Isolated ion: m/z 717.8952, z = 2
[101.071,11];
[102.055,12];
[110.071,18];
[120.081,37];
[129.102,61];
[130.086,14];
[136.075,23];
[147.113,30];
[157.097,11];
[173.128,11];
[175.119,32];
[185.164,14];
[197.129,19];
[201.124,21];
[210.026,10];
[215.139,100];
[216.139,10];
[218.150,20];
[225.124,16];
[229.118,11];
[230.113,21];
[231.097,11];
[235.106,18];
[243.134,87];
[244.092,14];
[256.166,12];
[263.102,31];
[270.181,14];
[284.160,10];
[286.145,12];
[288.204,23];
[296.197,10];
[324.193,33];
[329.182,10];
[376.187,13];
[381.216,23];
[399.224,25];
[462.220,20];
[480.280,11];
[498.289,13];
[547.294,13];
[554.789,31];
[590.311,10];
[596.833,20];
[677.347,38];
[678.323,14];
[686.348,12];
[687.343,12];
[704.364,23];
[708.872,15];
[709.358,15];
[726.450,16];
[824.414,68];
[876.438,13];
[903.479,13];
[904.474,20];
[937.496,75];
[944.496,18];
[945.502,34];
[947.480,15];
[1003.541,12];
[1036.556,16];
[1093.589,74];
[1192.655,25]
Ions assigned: y1+ +K at 147.113, y2+ +A at 218.150, y4+ +DE at 462.220, y5+ +K at 590.311, y6+ +S at 677.347, y7+ +F at 824.414, y8+ +I at 937.496, y9+ +V at 1036.556, y10+ +G at 1093.589, y10++ at 547.294, y11+ +V at 1192.655, y11++ at 596.833, b2+ +EL at 243.134, b4+ +VG at 399.224, b5+ +V at 498.289, y1-H2O+ at 129.102, y1-NH3+ at 130.086, y2-NH3+ at 201.124, y3-H2O+ at 329.182, b2-H2O+ at 225.124, b3-H2O+ at 324.193, b4-H2O+ at 381.216, b5-H2O+ at 480.280, a1+ at 102.055, a2+ at 215.139, internal VG at 157.097, internal FS at 235.106, internal VGV at 256.166, internal LVG at 270.181, imm(F) at 120.081
Candidates:
1) ELVGVIFSKDEAK 0.99
Molecular formula: C65H107N15O21
Calculated mass: 1433.7766 Da
Precursor error: -0.5 ppm
Share of listed intensity explained: 62%
Cleavages seen: 10 of 12
Order not shown by the fragments: E1-L2, D10-E11

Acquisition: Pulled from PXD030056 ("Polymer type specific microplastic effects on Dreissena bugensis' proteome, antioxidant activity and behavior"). The sample originates from Dreissena rostriformis bugensis. For digestion, trypsin was used. For these measurements the instrument was Q Exactive HF-X.